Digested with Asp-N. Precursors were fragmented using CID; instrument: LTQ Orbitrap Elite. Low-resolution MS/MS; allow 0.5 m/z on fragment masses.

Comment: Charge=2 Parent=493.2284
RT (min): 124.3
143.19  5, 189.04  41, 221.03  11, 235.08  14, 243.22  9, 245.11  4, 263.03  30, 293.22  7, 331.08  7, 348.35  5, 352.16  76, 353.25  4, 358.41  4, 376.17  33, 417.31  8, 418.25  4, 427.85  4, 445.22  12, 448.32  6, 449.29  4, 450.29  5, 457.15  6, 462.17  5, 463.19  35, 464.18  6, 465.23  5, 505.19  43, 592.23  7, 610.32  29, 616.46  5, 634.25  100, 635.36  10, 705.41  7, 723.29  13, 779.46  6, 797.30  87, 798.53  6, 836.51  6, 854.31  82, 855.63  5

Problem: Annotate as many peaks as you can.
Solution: y2 +GL = 189.04, y3 +Y = 352.16, y5 +EE = 610.32, y6 +I = 723.29, b2 +DF = 263.03, b3 +I = 376.17, b4 +E = 505.19, b5 +E = 634.25, b6 +Y = 797.30, b7 +G = 854.31, y5-H2O = 592.23, y6-H2O = 705.41, b2-H2O = 245.11, a2 = 235.08, y3+i = 353.25, b5+i = 635.36

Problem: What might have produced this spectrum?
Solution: DFIEEYGL
Reliability: 0.99

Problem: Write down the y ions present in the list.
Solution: y2, y3, y5 and y6.

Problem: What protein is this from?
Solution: Probable sulfite reductase [NADPH] flavoprotein component (SPCC584.01c, Q09878), residues 677 to 684.

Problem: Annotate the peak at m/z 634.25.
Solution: The identity of the m/z 634.25 peak is b5: the first 5 residues (DFIEE), charge 1+.

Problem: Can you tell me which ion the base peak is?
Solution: Identity of m/z 634.25: b5 - the first 5 residues (DFIEE), charge 1+.